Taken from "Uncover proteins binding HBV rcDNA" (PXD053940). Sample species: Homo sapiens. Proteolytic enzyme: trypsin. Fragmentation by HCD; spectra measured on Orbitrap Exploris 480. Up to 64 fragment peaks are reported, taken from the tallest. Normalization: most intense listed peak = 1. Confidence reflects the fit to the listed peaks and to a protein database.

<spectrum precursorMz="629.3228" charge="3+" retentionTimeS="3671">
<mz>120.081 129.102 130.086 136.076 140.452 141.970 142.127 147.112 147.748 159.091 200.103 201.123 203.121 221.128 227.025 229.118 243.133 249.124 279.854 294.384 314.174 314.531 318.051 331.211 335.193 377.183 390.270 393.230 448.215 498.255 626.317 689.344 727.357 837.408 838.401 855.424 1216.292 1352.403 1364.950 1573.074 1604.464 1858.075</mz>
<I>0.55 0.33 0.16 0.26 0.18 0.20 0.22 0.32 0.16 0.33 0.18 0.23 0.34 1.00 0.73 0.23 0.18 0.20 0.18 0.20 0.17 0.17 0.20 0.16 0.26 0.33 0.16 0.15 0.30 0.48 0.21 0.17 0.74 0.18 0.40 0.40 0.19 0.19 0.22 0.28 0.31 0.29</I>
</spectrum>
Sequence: TFQALEIDLQTQYSTK
Est. probability: 0.99
Runners-up: none
PTMs: none; Precursor mass error: -0.2 ppm; Intensity explained: 59%; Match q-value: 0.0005; Protein match: Keratin, type I cytoskeletal 23 (KRT23, Q9C075); Protein positions: 293-308; Observed mass: 1884.947 Da
Matched peaks: 120.081 = imm F, 129.102 = y1-H2O, 130.086 = y1-NH3, 136.076 = imm Y, 147.112 = y1, 200.103 = internal QA, 201.123 = internal ID-CO, 221.128 = a2, 229.118 = internal ID, 243.133 = internal LE, 249.124 = b2, 314.174 = internal ALE, 335.193 = y3, 377.183 = b3, 448.215 = b4, 498.255 = y4, 626.317 = y5, 727.357 = y6, 837.408 = y7-H2O, 838.401 = y7-NH3, 855.424 = y7